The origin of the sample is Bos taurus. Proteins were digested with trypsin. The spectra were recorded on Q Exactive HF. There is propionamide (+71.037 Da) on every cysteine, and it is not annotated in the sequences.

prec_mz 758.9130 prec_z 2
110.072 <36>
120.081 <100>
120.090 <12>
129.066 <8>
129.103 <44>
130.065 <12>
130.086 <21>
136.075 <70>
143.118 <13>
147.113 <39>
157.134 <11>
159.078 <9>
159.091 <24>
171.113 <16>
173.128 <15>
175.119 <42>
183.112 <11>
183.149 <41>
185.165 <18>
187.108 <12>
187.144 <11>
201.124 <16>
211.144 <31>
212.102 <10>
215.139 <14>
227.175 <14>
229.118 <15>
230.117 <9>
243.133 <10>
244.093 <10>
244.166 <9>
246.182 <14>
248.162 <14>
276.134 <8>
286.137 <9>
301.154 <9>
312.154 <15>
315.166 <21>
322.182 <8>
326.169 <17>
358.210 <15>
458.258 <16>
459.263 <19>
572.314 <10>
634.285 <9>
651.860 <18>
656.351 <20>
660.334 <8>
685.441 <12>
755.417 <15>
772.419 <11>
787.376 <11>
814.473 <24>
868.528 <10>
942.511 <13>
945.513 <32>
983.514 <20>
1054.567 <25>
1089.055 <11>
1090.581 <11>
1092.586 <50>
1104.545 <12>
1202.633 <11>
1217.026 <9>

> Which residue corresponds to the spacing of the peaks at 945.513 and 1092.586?
Here the gap is 147.073, a match for phenylalanine (F) with its residue mass of 147.068.

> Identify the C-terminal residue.
Residue: arginine (R).

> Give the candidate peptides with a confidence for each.
VDPLFMELLNGIR (0.99)

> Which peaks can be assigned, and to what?
120.081 is imm. F, 1092.586 is y9, 175.119 is y1, 945.513 is y8, 814.473 is y7, 459.263 is y4, 651.860 is y11^2, 326.169 is int(DPL), 312.154 is b3, 358.210 is int(PLF), 685.441 is y6, 187.108 is a2, 572.314 is b5